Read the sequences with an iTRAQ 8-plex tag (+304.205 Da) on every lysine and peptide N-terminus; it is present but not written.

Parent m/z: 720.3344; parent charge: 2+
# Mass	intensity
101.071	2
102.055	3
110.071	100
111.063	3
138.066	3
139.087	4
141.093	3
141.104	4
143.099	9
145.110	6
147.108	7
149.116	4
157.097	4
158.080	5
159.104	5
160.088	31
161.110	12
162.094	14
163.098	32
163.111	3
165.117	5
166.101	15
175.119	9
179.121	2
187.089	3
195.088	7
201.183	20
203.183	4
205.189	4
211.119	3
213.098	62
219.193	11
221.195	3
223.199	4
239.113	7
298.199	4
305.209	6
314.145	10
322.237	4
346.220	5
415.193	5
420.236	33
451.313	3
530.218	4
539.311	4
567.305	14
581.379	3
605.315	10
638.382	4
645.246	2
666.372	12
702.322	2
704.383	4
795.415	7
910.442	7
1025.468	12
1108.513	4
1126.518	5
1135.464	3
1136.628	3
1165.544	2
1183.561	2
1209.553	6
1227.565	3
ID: DFVEDDTTHG
Conf.: 99%
Close rivals: none
Bonds covered: 8 of 9 | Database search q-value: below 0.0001 | From protein: Structural maintenance of chromosomes protein (A0A3Q1HE93) | Location: 1208-1217 | Taxon: Acanthochromis polyacanthus | Residues the ladder does not order: H9-G10
Peaks accounted for:
102.055 Imm-E
110.071 Imm-H
195.088 y2-H2O
211.119 int. TH-CO
213.098 y2
239.113 int. TH
305.209 whole tag
314.145 y3
415.193 y4
420.236 b1
530.218 y5
539.311 a2
567.305 b2
638.382 a3
645.246 y6
666.372 b3
795.415 b4
910.442 b5
1025.468 b6
1108.513 b7-H2O
1126.518 b7
1209.553 b8-H2O
1227.565 b8

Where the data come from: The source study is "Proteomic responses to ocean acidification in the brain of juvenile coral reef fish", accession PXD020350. The sample originates from Acanthochromis polyacanthus. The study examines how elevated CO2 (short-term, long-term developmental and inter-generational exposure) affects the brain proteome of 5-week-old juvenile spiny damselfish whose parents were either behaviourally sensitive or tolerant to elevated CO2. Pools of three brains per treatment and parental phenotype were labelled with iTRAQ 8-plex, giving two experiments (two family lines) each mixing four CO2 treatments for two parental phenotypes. Recorded for this sample: material: whole brain; time: juvenile, 5 weeks old; extract: protein, tryptic peptides, SCX fractionated; mixed channels: control and elevated CO2 (short-term, long-term, inter-generational) for sensitive and tolerant parental phenotypes. Proteolysis was carried out with trypsin. Spectra from Q Exactive HF.